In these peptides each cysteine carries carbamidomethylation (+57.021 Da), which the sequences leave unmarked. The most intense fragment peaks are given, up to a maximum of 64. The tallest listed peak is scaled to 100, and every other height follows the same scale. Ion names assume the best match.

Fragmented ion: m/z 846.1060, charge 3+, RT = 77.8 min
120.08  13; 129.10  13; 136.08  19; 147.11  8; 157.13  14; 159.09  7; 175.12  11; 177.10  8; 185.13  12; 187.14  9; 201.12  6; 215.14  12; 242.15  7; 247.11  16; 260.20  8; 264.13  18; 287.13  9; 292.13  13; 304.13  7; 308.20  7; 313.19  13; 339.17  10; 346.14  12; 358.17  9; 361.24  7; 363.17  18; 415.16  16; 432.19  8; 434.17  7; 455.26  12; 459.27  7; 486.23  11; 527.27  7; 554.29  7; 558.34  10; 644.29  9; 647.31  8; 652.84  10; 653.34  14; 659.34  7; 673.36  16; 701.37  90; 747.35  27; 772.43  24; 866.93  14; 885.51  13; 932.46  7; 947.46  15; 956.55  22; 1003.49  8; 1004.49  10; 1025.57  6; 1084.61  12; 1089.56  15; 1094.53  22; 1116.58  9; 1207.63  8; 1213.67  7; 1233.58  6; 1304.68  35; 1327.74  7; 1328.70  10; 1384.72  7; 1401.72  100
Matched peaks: y1 +R = 175.12 | y4 +HQS = 527.27 | y4²⁺ = 264.13 | y6 +GY = 747.35 | y8 +SL = 947.46 | y9 +F = 1094.53 | y10 +L = 1207.63 | y11 +P = 1304.68 | y11²⁺ = 652.84 | y12 +P = 1401.72 | y12²⁺ = 701.37 | b2 +QY = 292.13 | b3 +A = 363.17 | b13 = 1328.70 | y12-NH3 = 1384.72 | b3-NH3 = 346.14 | b4-H2O = 432.19 | b6-NH3 = 647.31 | b9-H2O = 932.46 | b10-H2O = 1003.49 | b11-H2O = 1116.58 | int AL-CO = 157.13 | int AL = 185.13 | int LT-CO = 187.14 | int SL = 201.12 | int LT = 215.14 | int GTQ = 287.13 | int LPP = 308.20 | int QAL = 313.19 | int GTQA = 358.17 | int PPLF = 455.26 | immonium F = 120.08 | immonium Y = 136.08 | y11²⁺+i = 653.34 | b10-H2O+i = 1004.49
Assignment: QYASLTGTQALPPLFSLGYHQSR as its M+1 isotope (90%)
Elemental formula: C115H175N31O34

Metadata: The sample derives from Homo sapiens. Sample conditions: clinical group: histologically normal; time: adult; material: platelets; extract: SDS-PAGE gel protein fractionation; method: gel fractionation, LTQ Orbitrap Elite; fraction: 12. The enzyme used for digestion was trypsin. The peptide ions were fragmented by HCD.